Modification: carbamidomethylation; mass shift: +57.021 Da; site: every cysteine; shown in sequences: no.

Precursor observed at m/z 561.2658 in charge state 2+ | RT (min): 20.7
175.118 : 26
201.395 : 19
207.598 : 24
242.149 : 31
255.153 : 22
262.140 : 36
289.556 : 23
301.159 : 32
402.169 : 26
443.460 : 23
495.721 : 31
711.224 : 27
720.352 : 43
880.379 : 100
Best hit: IQCSGNLSDK [strong]
Calculated monoisotopic mass: 1120.5183 Da
Precursor mass error: -1.1 ppm
Intensity explained: 52%
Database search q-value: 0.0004
Protein match: Uncharacterized protein (aq_378, O66700)
Position in protein: 65-74
Organism: Aquifex aeolicus
Measured neutral mass: 1120.517 Da
Residues whose order the peaks leave open: I1-Q2, S4-S8, D9-K10
Fragment assignments:
- b2, 242.149
- y2, 262.140
- y9-H2O++, 495.721
- y7, 720.352
- y8, 880.379

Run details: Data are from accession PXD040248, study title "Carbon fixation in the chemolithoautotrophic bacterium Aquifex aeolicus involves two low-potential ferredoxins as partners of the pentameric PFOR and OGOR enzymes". The biological material was derived from Aquifex aeolicus. Shotgun proteomic profiling of the chemolithoautotrophic hyperthermophile Aquifex aeolicus grown on hydrogen, thiosulfate and CO2, to check which carbon fixation enzymes (reverse TCA cycle, putative Wood-Ljungdahl-like pathway) are produced. These two runs are duplicate total-protein extracts prepared with the S-Trap method; there is no experimental contrast. Sample conditions: strain: VF5; material: cells; medium: SME mineral medium with H2/CO2 and thiosulfate; time: late exponential phase; extract: soluble fraction. The proteins had been digested by trypsin. MS2 spectra: HCD, acquired on Q Exactive.